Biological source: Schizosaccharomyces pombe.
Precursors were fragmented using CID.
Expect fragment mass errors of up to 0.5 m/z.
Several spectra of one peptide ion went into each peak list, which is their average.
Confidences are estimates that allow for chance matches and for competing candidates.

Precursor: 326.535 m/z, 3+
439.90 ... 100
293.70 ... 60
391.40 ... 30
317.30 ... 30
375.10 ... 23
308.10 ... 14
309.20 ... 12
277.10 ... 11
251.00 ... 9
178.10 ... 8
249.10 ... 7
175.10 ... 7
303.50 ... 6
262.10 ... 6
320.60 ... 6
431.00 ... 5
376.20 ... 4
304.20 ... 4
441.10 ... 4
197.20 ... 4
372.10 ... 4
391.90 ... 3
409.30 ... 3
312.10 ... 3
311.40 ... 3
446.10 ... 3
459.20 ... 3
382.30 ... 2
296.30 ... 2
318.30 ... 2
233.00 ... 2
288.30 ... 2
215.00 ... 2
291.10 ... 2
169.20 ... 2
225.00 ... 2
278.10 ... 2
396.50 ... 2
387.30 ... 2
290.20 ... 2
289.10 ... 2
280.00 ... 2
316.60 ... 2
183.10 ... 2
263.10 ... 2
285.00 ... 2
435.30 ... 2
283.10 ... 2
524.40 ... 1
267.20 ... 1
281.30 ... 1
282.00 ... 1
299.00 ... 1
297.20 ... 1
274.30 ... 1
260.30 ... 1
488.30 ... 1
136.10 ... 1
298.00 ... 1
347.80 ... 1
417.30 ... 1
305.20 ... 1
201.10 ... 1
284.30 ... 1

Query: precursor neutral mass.
976.583 Da, from (m/z − 1.00728) × 3.

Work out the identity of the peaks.
mz,ion
175.10,y_1
391.40,y_7²⁺
439.90,y_8²⁺
293.70,y_8³⁺
197.20,b_2
178.10,b_4²⁺
296.30,b_6²⁺

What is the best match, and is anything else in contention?
VPSAVHLVR 99%

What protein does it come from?
Chromodomain helicase hrp1 (hrp1, Q9US25), residues 1181 to 1189 (other genes whose proteins hold it: 1).